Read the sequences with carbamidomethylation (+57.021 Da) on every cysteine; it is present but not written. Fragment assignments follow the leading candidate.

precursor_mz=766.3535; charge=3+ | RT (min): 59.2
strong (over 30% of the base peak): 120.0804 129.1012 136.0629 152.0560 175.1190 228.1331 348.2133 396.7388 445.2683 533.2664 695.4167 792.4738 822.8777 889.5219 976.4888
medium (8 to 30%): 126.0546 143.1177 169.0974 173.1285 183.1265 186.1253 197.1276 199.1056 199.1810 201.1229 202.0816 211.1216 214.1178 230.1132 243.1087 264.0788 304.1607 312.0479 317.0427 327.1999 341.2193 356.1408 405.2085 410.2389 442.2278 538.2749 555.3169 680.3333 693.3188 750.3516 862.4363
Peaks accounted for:
120.0804	imm(F)
175.1190	y1
228.1331	b2
230.1132	y4-17(2+)
304.1607	y2
327.1999	b3
405.2085	y3
442.2278	b4
533.2664	y5
555.3169	b5
680.3333	y6
822.8777	y15-98(2+)
862.4363	y8-98
976.4888	y9-98
Peptide call: INVDIPEEANQNLS(ph)FGATER (very high)
Chemical formula: C94H150N27O38P
Calculated mass: 2296.0373 Da
Explained intensity: 32%
Bonds covered: 9 of 19
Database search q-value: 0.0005
Protein: Leucine-rich repeat-containing protein 40 (LRRC40, Q9H9A6)
Protein positions: 58-77
Measured neutral mass: 2296.039 Da
Order not shown by the fragments: I1-N2, P6-S14, G16-A17

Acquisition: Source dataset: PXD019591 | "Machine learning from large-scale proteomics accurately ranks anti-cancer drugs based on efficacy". The origin of the sample is Homo sapiens. Sample conditions: material: cancer cell line. The protease here was trypsin. Measurements were performed with Q Exactive Plus as the instrument.